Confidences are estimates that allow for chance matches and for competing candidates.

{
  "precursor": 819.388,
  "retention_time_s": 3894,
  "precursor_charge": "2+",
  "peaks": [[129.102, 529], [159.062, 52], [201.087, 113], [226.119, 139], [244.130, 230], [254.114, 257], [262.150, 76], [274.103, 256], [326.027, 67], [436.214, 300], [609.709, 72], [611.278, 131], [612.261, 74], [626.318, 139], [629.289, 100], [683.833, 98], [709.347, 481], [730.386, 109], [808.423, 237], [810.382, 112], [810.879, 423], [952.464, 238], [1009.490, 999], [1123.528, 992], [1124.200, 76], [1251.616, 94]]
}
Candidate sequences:
#1 (+42.01)-ASADKNGGSVSSVSSSR	99%
PTMs: acetylation on the N-terminus; Monoisotopic mass: 1636.7653 Da; Matched intensity: 84%; Source protein: Inactive rhomboid protein 2 (RHBDF2, Q6PJF5); Residues whose order the peaks leave open: A1-S2, G8-S9, S11-V13, S16-R17
Peak labels: 201.09 b2, 244.13 a3, 254.11 b3-H2O, 262.15 y2, 274.10 internal-SAD, 436.21 y4, 611.28 b6-H2O, 612.26 b6-NH3, 626.32 y13²⁺, 629.29 b6, 683.83 y14²⁺, 709.35 y7, 808.42 y8, 810.38 precursor-H2O²⁺, 810.88 precursor-NH3²⁺, 952.46 y10, 1009.49 y11, 1123.53 y12, 1251.62 y13

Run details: Taxonomy: Homo sapiens. The sample: material: cell line; strain: PEO1. The proteins had been digested by trypsin. Fragmentation was done with HCD.